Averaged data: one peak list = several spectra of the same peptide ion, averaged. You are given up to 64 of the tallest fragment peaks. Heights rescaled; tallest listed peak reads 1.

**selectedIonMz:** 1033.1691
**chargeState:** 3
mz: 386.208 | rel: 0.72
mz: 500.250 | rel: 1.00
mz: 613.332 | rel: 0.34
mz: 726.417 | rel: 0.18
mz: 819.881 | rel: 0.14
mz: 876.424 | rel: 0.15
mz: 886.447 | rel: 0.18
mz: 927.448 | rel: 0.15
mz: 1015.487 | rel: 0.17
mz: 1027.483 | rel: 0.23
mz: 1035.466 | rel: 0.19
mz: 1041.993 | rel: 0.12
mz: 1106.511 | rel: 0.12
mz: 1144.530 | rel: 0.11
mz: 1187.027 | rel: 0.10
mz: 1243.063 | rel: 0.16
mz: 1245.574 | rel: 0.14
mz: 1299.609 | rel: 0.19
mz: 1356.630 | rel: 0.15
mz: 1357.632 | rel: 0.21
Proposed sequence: IILEGGSIHVDGEGTC(+57.02)ITTEEC(+57.02)LLNPNR (strong, 90%)
Calculated mass: 3096.4856 Da
Explained intensity: 86%
Bonds covered: 10 of 27
Order not fixed by the main ion series: I1-C16, P26-R28
Matched peaks: 386.208 [y3], 500.250 [y4], 613.332 [y5], 726.417 [y6], 819.881 [b16^2], 876.424 [b17^2], 886.447 [y7], 1015.487 [y8], 1027.483 [prec-NH3^3], 1041.993 [b20^2], 1106.511 [b21^2], 1144.530 [y9], 1243.063 [b23^2], 1245.574 [y10], 1299.609 [b24^2], 1356.630 [b25^2]

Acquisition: The material is from Zea mays. Precursors were fragmented using CID.